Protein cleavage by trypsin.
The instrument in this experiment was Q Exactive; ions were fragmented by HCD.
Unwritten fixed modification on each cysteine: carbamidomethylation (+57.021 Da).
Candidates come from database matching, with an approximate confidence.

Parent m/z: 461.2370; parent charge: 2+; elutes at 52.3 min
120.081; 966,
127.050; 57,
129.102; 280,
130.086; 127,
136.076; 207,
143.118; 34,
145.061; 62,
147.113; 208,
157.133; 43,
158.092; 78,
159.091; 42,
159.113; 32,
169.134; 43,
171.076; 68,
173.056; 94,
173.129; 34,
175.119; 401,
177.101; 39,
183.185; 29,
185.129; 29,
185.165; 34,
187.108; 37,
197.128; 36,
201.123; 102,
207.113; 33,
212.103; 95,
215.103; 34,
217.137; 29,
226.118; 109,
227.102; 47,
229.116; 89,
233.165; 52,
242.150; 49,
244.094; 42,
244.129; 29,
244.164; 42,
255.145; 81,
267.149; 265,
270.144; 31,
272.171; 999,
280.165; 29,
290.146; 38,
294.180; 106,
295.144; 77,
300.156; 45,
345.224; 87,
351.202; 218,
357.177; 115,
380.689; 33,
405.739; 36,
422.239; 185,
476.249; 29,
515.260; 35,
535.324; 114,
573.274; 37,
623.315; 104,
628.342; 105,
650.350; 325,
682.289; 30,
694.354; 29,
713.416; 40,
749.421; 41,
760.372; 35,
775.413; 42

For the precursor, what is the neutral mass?
From (m/z − 1.00728) × 2 we get 920.459 Da.

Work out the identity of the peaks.
120.081 (immonium F), 129.102 (y1-H2O), 130.086 (y1-NH3), 145.061 (a2), 147.113 (y1), 173.056 (b2), 242.150 (internal LAG), 244.129 (a3), 294.180 (y2), 300.156 (internal DLA), 351.202 (y3), 357.177 (internal DLAG), 422.239 (y4), 535.324 (y5), 650.350 (y6), 749.421 (y7)

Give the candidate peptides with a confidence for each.
DGVDLAGFK - 99%

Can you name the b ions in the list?
b2.

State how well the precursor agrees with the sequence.
Referenced to the computed m/z of 461.2374, the error is -1.0 ppm.

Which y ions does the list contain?
y1, y2, y3, y4, y5, y6 and y7.